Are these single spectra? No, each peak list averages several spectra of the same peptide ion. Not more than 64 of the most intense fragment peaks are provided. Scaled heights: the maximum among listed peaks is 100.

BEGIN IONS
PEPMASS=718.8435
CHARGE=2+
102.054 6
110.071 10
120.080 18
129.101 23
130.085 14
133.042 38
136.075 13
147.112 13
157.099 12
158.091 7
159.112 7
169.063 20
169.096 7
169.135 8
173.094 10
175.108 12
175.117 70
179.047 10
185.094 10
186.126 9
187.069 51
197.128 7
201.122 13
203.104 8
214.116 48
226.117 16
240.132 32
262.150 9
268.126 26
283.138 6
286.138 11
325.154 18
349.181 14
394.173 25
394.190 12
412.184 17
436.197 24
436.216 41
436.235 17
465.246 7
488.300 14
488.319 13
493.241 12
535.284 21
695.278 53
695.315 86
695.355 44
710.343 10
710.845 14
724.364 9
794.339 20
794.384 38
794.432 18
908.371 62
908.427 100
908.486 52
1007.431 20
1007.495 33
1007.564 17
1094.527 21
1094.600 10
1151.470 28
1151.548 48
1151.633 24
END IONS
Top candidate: EGVGSVNVC[+57.0215]VSSSR, probability 99%
Modified residues: carbamidomethylation on C9 | Cleavages seen: 12 of 13
Marked peaks: 102.054 = a1, 129.101 = GV-CO internal, 133.042 = Imm-C(cam), 157.099 = GV internal, 158.091 = y1-NH3, 169.063 = b2-H2O, 175.117 = y1, 186.126 = VN-CO internal, 187.069 = b2, 214.116 = VN internal, 262.150 = y2, 268.126 = b3-H2O, 286.138 = b3, 325.154 = b4-H2O, 349.181 = y3, 412.184 = b5-H2O, 436.216 = y4, 535.284 = y5, 695.315 = y6, 724.364 = b8-H2O, 794.384 = y7, 908.427 = y8, 1007.495 = y9, 1094.527 = y10, 1151.548 = y11

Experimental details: The sample under study is from Homo sapiens. Fragmentation: HCD.